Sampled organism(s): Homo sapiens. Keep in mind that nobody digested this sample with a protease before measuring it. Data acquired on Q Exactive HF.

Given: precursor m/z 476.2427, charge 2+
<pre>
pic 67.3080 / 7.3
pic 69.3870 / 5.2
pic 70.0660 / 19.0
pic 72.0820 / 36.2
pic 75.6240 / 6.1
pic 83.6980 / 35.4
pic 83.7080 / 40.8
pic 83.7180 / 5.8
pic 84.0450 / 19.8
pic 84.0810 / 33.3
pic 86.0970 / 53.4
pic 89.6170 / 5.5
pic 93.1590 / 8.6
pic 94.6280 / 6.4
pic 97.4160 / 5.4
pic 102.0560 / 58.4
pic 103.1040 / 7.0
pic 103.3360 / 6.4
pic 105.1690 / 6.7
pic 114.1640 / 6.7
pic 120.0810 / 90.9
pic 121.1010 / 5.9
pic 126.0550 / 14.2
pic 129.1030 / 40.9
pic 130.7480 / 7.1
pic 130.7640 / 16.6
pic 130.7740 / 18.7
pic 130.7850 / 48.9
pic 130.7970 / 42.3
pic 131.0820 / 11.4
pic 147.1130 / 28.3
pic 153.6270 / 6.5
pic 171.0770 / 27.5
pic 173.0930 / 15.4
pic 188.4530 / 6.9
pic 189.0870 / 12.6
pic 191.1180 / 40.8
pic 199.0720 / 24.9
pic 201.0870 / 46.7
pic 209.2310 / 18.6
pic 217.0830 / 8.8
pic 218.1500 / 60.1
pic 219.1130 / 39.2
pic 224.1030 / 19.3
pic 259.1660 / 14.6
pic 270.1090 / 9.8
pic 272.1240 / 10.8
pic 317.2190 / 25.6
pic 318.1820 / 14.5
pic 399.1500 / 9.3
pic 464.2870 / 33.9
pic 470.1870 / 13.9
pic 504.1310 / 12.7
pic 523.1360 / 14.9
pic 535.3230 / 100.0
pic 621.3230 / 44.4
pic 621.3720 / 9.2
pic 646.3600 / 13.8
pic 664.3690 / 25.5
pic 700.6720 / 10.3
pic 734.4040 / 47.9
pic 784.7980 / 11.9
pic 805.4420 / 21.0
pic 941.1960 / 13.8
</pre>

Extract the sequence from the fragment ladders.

The precursor sits at m/z 476.2427 with charge 2+, so the neutral mass is 950.471 Da.

Series: y; read from: C-terminus; start: water plus a proton (19.018):
y1 147.1130: +128.0952 = K
y2 218.1500: +71.0370 = A
y3 317.2190: +99.0690 = V
y4 464.2870: +147.0680 = F
y5 535.3230: +71.0360 = A
y6 664.3690: +129.0460 = E
MH+ exceeds the last y ion by 287.11, corresponding to maybe T + W; order not shown

What the steps support is [287.11]EAFVAK; they leave the rest open.

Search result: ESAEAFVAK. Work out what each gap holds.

ESA accounts for the 287.11 gap (calc. 287.112).
Peptide mass: 950.471 Da (calculated).

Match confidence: 0.99
Matched peaks: 535.3230 y5; 120.0810 imm(F); 218.1500 y2; 102.0560 a1; 129.1030 y1-H2O; 72.0820 imm(V); 464.2870 y4; 84.0810 imm(K-NH3); 147.1130 y1; 317.2190 y3; 664.3690 y6; 199.0720 b2-H2O; 84.0450 imm(E-H2O); 318.1820 int AFV; 470.1870 b5-H2O; 646.3600 y6-H2O; 189.0870 a2; 272.1240 int AEA; 270.1090 b3-H2O; 399.1500 b4-H2O; 217.0830 b2